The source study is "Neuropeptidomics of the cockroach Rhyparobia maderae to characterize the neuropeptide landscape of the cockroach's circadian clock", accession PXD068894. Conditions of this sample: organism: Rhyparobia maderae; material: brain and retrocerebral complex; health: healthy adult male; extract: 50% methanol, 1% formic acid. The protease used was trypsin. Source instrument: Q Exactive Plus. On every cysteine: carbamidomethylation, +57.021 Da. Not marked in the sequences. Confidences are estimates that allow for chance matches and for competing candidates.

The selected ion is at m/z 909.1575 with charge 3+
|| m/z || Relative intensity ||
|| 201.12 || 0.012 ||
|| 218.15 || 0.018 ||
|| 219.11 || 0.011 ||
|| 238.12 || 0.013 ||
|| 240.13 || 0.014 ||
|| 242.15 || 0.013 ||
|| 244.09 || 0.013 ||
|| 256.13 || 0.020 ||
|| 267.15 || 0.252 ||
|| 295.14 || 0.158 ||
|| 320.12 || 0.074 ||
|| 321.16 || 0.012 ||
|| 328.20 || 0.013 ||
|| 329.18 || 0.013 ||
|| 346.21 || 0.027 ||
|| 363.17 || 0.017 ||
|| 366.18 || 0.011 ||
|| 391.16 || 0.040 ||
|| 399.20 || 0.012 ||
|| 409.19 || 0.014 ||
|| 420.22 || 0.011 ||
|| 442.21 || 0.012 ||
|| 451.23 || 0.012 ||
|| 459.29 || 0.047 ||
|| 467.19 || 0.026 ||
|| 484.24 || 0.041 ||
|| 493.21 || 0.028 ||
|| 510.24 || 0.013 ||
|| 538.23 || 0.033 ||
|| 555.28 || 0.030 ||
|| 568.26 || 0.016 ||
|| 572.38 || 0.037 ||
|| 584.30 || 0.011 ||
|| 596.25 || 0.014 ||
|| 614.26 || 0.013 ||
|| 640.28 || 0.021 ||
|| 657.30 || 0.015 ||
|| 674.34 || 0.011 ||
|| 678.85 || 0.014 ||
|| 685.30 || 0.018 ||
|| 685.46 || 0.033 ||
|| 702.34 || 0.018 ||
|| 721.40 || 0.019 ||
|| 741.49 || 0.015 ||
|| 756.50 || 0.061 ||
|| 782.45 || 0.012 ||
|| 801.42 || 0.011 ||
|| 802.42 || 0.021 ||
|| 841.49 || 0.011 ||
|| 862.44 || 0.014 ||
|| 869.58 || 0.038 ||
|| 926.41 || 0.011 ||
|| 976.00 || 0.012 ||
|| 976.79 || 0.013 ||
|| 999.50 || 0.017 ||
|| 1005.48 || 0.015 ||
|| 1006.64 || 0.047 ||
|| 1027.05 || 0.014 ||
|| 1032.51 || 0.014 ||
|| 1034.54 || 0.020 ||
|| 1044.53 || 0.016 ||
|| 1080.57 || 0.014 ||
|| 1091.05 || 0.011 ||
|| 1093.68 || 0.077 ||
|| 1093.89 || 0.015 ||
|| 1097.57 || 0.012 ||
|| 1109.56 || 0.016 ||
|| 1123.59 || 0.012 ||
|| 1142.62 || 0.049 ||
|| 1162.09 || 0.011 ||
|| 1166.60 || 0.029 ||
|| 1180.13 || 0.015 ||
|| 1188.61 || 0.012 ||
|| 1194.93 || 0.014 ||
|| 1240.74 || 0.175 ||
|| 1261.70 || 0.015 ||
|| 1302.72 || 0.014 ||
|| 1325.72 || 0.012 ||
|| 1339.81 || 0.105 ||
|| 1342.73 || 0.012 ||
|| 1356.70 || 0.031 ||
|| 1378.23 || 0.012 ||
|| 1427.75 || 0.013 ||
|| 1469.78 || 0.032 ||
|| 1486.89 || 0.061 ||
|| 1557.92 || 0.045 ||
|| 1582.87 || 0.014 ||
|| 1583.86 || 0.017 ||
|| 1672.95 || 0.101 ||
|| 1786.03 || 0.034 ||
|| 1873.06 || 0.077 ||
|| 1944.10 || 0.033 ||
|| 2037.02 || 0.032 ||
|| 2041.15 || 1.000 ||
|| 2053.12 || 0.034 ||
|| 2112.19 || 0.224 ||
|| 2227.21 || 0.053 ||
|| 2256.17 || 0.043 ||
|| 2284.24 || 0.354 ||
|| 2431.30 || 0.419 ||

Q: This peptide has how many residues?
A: Residue count: 25.

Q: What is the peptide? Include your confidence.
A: FFFGDAPASLDAFVFSHLALLLQAK [99%]

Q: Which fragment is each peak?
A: 201.12 is y(2)-NH3 | 218.15 is y(2) | 219.11 is internal AF | 238.12 is internal PAS-H2O | 240.13 is internal APA | 242.15 is internal LQ | 244.09 is internal GDA | 256.13 is internal PAS | 267.15 is a(2) | 295.14 is b(2) | 320.12 is internal FGD | 328.20 is y(3)-H2O | 329.18 is y(3)-NH3 | 346.21 is y(3) | 391.16 is internal FGDA | 442.21 is b(3) | 459.29 is y(4) | 467.19 is internal FFGD | 484.24 is internal PASLD | 555.28 is internal PASLDA | 572.38 is y(5) | 596.25 is b(5)-H2O | 614.26 is b(5) | 657.30 is a(6) | 685.30 is b(6) | 685.46 is y(6) | 756.50 is y(7) | 869.58 is y(8) | 1006.64 is y(9) | 1093.68 is y(10) | 1142.62 is y(22) 2+ | 1240.74 is y(11) | 1339.81 is y(12) | 1486.89 is y(13) | 1557.92 is y(14) | 1672.95 is y(15) | 1786.03 is y(16) | 1873.06 is y(17) | 1944.10 is y(18) | 2041.15 is y(19) | 2112.19 is y(20) | 2227.21 is y(21) | 2284.24 is y(22) | 2431.30 is y(23)

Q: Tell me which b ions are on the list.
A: b2, b3, b5 and b6.

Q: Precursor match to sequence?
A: By calculation the m/z is 909.1511, which means an error of +7.0 ppm.